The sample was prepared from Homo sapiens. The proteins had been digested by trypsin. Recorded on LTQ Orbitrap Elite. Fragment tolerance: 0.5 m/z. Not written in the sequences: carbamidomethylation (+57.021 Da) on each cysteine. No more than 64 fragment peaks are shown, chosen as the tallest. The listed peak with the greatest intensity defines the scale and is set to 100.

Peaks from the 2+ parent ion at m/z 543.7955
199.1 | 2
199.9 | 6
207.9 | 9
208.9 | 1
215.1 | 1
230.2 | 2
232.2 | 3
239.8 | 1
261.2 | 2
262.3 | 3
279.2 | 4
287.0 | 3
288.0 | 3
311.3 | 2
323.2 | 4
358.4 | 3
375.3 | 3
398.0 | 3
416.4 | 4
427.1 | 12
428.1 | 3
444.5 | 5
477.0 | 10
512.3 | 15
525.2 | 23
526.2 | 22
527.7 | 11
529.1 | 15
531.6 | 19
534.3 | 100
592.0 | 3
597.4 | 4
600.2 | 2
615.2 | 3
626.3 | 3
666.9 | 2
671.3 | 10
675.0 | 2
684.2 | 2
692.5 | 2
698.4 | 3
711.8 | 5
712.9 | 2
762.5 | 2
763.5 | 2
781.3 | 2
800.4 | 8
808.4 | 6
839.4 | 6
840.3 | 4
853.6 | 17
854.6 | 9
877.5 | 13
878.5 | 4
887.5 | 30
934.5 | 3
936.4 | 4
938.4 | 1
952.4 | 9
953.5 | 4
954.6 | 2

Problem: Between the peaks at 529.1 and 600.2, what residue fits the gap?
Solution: A residue mass of 71.0, that of alanine (A), matches the observed gap of 71.1.

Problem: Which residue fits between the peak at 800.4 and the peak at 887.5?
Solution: Taking the difference yields 87.1, in agreement with serine (S), residue mass 87.0.

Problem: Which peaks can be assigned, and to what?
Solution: {"279.2": "y2 +QK[Label:2H(4)]", "800.4": "y7", "887.5": "y8 +S", "199.9": "b2 +AQ", "287.0": "b3 +S", "529.1": "b5 +EL", "600.2": "b6 +A", "808.4": "b8 +AH", "936.4": "b9 +Q", "261.2": "y2-H2O", "398.0": "b4-H2O", "512.3": "b5-NH3", "671.3": "y6 or b7", "534.3": "precursor-H2O^2"}

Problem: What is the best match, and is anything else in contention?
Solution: AQSELAAHQK[Label:2H(4)] - 99%

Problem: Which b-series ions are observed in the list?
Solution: b2, b3, b5, b6, b8 and b9.

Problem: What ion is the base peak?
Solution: m/z 534.3: precursor-H2O^2, the whole peptide after loss of water.